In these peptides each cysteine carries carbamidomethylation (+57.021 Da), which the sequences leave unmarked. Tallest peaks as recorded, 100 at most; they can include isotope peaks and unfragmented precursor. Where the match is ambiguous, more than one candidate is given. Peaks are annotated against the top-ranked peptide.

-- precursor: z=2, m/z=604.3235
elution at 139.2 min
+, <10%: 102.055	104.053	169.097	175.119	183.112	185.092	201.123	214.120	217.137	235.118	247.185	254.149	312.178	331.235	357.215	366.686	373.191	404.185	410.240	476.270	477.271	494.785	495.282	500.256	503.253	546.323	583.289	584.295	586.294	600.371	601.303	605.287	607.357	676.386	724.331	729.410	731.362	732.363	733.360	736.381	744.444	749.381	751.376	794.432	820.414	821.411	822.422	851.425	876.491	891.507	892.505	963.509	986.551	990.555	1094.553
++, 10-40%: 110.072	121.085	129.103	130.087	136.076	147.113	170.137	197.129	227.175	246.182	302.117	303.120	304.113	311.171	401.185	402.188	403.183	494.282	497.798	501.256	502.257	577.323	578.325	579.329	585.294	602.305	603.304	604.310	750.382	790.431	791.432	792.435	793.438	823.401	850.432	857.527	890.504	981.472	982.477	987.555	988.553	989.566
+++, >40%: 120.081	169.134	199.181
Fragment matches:
* 102.055 = E immonium
* 104.053 = M immonium
* 120.081 = F immonium
* 121.085 = F immonium iso1
* 129.103 = y1-H2O
* 130.087 = y1-NH3
* 147.113 = y1
* 199.181 = a2
* 201.123 = y2-NH3
* 227.175 = b2
* 331.235 = y3
* 583.289 = b5-H2O
* 601.303 = b5
* 736.381 = y6
* 850.432 = y7
* 981.472 = y8
* 982.477 = y8 iso1
* 1094.553 = y9
ID: LLMNEFELAK - 99%
Elemental formula: C55H90N12O16S
Monoisotopic mass: 1206.6318 Da
Mass error: +0.5 ppm
Explained intensity: 29%
Cleavages seen: 7 of 9
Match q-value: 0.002
Observed mass: 1206.632 Da
Residues the ladder does not order: F6-E7, L8-A9

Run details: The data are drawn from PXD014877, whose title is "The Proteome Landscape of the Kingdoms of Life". The sample: organism: Gallus gallus; fraction: high-pH fraction 7. Protein cleavage by trypsin. These are HCD spectra acquired on Q Exactive.